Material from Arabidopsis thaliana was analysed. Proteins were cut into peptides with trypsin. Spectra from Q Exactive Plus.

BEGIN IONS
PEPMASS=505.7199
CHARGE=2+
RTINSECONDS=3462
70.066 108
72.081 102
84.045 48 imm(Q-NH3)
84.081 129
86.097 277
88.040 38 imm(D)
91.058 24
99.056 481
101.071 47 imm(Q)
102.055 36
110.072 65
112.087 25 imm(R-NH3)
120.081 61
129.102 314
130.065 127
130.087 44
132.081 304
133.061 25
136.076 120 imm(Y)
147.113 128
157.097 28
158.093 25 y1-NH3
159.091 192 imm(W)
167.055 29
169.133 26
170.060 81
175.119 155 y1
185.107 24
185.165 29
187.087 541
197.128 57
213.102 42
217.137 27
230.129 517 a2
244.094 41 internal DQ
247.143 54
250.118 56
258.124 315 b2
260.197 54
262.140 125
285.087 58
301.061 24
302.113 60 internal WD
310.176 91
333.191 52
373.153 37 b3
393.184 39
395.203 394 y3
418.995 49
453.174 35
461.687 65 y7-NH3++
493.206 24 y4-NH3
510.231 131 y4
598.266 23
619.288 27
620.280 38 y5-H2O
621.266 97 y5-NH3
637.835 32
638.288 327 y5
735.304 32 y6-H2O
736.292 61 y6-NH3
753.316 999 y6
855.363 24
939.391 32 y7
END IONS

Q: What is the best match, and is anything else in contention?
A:
1. AWDQDGYR [very high, 99%]

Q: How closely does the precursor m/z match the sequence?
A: The calculated m/z equals 505.7200; accordingly, the error equals -0.1 ppm.

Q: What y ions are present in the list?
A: y1, y3, y4, y5, y6 and y7.